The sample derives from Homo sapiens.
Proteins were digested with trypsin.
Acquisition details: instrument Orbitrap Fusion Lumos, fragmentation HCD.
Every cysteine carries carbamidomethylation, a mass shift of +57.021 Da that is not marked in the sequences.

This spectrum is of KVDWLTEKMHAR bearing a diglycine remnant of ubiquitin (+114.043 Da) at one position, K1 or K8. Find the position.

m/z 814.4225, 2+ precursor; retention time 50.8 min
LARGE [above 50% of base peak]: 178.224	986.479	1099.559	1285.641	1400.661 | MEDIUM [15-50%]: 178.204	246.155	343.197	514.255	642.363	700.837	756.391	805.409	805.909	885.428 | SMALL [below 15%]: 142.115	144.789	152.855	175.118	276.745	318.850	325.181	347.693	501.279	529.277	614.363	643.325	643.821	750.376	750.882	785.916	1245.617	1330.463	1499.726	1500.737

y8 at 1099.559, y9 at 1285.641 and y10 at 1400.661 will fit K8 but will not fit K1. The answer is K8, corresponding to KVDWLTEK[GG]MHAR.

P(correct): 99%
Peak labels: 986.479 (y7), 1099.559 (y8), 1400.661 (y10), 1285.641 (y9), 700.837 (y10^2), 756.391 (y5), 343.197 (b3), 805.909 (precursor-NH3^2), 805.409 (precursor-H2O^2), 885.428 (y6), 642.363 (b5), 246.155 (y2), 514.255 (y4), 1500.737 (y11 M+1), 1499.726 (y11), 175.118 (y1), 614.363 (a5), 750.882 (y11^2 M+1), 750.376 (y11^2), 501.279 (a4), 1245.617 (b9), 325.181 (b3-H2O), 643.325 (y9^2), 529.277 (b4)